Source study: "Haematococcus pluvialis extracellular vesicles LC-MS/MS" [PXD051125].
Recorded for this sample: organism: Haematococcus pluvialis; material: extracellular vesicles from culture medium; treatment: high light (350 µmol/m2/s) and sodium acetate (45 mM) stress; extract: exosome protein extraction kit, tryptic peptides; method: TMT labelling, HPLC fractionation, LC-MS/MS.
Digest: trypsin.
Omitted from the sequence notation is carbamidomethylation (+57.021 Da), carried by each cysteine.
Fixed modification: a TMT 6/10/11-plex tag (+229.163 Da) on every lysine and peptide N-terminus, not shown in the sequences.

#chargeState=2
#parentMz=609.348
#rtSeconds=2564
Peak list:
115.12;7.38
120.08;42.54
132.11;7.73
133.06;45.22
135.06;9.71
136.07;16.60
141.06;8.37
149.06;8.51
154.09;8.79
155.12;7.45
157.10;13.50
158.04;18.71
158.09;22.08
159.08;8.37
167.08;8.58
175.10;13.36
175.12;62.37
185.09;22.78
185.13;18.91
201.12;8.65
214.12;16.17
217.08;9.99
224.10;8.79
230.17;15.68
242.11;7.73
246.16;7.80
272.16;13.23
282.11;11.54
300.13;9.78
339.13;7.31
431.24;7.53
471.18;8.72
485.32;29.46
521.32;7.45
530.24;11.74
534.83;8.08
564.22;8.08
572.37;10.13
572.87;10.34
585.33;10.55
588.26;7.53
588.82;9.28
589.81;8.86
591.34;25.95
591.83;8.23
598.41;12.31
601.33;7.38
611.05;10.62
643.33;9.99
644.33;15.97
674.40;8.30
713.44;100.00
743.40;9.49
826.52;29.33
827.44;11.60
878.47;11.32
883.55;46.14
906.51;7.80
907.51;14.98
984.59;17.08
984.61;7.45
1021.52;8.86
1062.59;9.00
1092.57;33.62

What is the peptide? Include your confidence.
VVGIDLGTTN [confident]

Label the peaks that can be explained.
{"y1": 133.06, "y2-NH3": 217.08, "cleaved tag": 230.17, "b3": 485.32, "b4": 598.41, "b5": 713.44, "b6": 826.52, "b7": 883.55, "b8": 984.59}